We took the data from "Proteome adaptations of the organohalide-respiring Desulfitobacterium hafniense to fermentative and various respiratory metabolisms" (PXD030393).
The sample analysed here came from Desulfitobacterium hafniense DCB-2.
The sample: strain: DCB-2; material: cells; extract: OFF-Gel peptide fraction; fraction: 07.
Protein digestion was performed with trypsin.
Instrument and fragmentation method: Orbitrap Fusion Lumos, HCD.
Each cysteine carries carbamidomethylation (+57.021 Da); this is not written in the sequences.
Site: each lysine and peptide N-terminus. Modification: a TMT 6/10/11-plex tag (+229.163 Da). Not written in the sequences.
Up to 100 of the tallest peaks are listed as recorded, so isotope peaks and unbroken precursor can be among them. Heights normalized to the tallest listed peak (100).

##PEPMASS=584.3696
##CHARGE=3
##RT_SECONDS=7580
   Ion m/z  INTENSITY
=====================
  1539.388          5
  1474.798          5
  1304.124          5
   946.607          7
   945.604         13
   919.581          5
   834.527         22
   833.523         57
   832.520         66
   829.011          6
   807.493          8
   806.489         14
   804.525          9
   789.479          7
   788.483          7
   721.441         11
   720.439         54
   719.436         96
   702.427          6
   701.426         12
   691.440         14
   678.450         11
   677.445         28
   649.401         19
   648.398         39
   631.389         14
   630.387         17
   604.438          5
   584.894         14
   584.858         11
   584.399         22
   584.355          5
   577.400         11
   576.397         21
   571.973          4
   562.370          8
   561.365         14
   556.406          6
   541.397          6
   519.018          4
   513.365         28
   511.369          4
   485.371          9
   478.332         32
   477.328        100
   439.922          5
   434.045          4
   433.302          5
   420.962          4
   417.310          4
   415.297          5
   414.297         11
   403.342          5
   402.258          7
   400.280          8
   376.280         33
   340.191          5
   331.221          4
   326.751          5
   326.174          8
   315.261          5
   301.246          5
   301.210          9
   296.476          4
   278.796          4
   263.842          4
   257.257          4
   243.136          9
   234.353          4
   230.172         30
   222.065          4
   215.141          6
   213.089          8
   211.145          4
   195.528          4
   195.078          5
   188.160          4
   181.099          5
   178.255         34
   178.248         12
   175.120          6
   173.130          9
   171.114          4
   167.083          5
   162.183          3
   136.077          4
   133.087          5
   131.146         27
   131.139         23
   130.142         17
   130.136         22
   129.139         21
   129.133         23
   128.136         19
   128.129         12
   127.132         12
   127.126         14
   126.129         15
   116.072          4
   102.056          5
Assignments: 376.280 = y(1), 477.328 = y(2), 576.397 = y(3), 677.445 = y(4), 806.489 = y(5), 919.581 = y(6), 301.210 = b(1), 414.297 = b(2), 561.365 = b(3), 648.398 = b(4), 719.436 = b(5), 832.520 = b(6), 945.604 = b(7), 788.483 = y(5)-H2O, 630.387 = b(4)-H2O, 701.426 = b(5)-H2O, 691.440 = a(5), 804.525 = a(6), 215.141 = int. LE-CO, 243.136 = int. LE, 102.056 = imm E, 230.172 = intact tag, 126.129 = tag reporter, 127.126 = tag reporter, 127.132 = tag reporter, 128.129 = tag reporter, 128.136 = tag reporter, 129.133 = tag reporter, 129.139 = tag reporter, 130.136 = tag reporter, 130.142 = tag reporter, 131.139 = tag reporter, 131.146 = tag reporter, 415.297 = b(2)+i, 478.332 = y(2)+i, 562.370 = b(3)+i, 577.400 = y(3)+i, 631.389 = b(4)-H2O+i, 649.401 = b(4)+i, 678.450 = y(4)+i, 702.427 = b(5)-H2O+i, 720.439 = b(5)+i, 721.441 = b(5)+2i, 807.493 = y(5)+i, 833.523 = b(6)+i, 834.527 = b(6)+2i, 946.607 = b(7)+i
Sequence: ALFSALLETVTK [very high]
Mods: only the fixed ones
Theoretical neutral mass: 1750.0646 Da
Share of listed intensity explained: 74%
Backbone bonds with an ion: 11 of 11
From protein: 4Fe-4S ferredoxin iron-sulfur binding domain protein (Dhaf_1983, B8FRA8)
Location: 270-281
Species: Desulfitobacterium hafniense